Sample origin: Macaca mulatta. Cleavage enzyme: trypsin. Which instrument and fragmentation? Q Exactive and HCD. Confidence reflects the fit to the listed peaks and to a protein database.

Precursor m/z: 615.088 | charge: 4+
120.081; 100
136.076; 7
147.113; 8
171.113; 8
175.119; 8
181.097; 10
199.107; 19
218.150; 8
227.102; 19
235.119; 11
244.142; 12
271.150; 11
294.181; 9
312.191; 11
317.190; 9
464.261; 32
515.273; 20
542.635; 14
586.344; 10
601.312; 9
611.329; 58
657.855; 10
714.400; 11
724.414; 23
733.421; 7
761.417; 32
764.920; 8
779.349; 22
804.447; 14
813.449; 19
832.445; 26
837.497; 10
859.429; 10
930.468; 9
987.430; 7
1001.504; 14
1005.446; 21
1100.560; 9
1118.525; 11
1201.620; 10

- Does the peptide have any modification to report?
  No, none to report.

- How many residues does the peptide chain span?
  22 residues in total.

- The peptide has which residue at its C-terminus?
  That is lysine (K).

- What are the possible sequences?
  {"RNPFVFAPTLLTVAAHFEEVAK": "firm"}

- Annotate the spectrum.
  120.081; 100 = immonium F
136.076; 7 = n/a
147.113; 8 = y1
171.113; 8 = internal VA
175.119; 8 = n/a
181.097; 10 = internal PT-H2O
199.107; 19 = internal PT
218.150; 8 = y2
227.102; 19 = n/a
235.119; 11 = n/a
244.142; 12 = n/a
271.150; 11 = b2
294.181; 9 = internal PTL-H2O
312.191; 11 = internal PTL
317.190; 9 = n/a
464.261; 32 = n/a
515.273; 20 = b4
542.635; 14 = y15+++
586.344; 10 = n/a
601.312; 9 = y11++
611.329; 58 = n/a
657.855; 10 = y12++
714.400; 11 = y13++
724.414; 23 = n/a
733.421; 7 = n/a
761.417; 32 = n/a
764.920; 8 = y14++
779.349; 22 = n/a
804.447; 14 = y15-H2O++
813.449; 19 = y15++
832.445; 26 = b7
837.497; 10 = n/a
859.429; 10 = y7
930.468; 9 = y8
987.430; 7 = n/a
1001.504; 14 = y9
1005.446; 21 = n/a
1100.560; 9 = n/a
1118.525; 11 = n/a
1201.620; 10 = y11
Likely co-fragmented peptide: HPYFYAPELLFFAAR (3+, m/z 614.65): y1 at 175.119, b2 at 235.119, y3 at 317.190, y4 at 464.261, y5 at 611.329, y6 at 724.414, b6 at 779.349, y7 at 837.497, b8 at 1005.446, b9 at 1118.525